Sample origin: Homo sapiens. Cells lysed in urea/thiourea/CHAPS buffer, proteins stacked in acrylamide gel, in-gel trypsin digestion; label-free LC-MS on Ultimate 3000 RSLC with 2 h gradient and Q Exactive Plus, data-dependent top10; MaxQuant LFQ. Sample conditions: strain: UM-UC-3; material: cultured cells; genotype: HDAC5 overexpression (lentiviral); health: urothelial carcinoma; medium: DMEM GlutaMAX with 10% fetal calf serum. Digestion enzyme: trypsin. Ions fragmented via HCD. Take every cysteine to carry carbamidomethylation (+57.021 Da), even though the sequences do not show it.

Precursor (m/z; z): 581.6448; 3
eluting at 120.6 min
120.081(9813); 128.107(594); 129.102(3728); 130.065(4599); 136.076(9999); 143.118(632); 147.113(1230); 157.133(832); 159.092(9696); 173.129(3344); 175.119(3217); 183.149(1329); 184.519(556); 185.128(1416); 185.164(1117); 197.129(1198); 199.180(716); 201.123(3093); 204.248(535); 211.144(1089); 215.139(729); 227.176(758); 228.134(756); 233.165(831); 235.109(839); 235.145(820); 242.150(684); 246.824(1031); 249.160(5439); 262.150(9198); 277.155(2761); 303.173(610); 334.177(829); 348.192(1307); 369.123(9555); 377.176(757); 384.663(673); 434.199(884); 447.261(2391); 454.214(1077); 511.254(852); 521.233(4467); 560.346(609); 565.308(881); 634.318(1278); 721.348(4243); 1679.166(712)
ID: YLVYAILWSLSGDSR, very high
Monoisotopic mass: 1741.9039 Da
Precursor mass error: +5.0 ppm
Backbone bonds with an ion: 9 of 14
Source protein: Cytoplasmic dynein 1 heavy chain 1 (DYNC1H1, Q14204)
Residues: 2493-2507
Residues the ladder does not order: Y1-L2, V3-L7
Marked peaks: 136.076 (immonium Y), 157.133 (internal-AI-CO), 159.092 (immonium W), 173.129 (internal-SL-CO), 175.119 (y1), 185.128 (internal-AI), 199.180 (internal-IL-CO), 201.123 (internal-SL), 227.176 (internal-IL), 235.109 (internal-YA), 249.160 (a2), 262.150 (y2), 277.155 (b2), 334.177 (internal-VYA), 348.192 (internal-YAI), 377.176 (y3), 434.199 (y4), 447.261 (internal-LVYA), 454.214 (y8^2), 521.233 (y5), 634.318 (y6), 721.348 (y7)